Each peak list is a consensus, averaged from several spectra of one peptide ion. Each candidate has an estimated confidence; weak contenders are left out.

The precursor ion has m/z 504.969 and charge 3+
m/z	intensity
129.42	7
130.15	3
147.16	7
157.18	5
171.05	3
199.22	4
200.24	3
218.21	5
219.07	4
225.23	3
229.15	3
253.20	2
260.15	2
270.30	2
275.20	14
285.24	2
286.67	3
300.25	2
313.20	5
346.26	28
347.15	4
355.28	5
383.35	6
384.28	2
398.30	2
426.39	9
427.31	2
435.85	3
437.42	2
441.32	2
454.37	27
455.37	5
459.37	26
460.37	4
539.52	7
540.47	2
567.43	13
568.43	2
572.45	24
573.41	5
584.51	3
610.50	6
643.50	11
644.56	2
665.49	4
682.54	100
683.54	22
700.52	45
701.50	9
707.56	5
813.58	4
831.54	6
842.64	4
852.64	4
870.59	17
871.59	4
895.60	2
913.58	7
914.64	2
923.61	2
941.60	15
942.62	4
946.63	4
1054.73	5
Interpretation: RLIALDMGALIAGAK
ID confidence: firm
Lower-ranked matches: n/a
PTMs: none
Formula: C67H121N19O18S
Explained intensity: 83%
Backbone bonds with an ion: 13 of 14
Residues whose order the peaks leave open: R1-L2
Ion assignments:
682.54: b6
700.52: y8
346.26: y4
454.37: b4
459.37: y5
572.45: y6
683.54: b6 isotope
870.59: b8
941.60: b9
275.20: y3
567.43: b5
643.50: y7
701.50: y8 isotope
426.39: a4
147.16: y1
383.35: b3
831.54: y9
218.21: y2
455.37: b4 isotope
355.28: a3
1054.73: b10
573.41: y6 isotope
665.49: b6-17
946.63: y10
871.59: b8 isotope
813.58: b7
942.62: b9 isotope
460.37: y5 isotope
130.15: y1-17
435.85: b8(2+)
584.51: b11(2+)
568.43: b5 isotope
441.32: y5-18
253.20: b2-17
384.28: b3 isotope
644.56: y7 isotope
923.61: b9-18
270.30: b2

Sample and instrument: The material is from Zea mays. Fragmentation technique: HCD. Fragment tolerance: 0.5 m/z.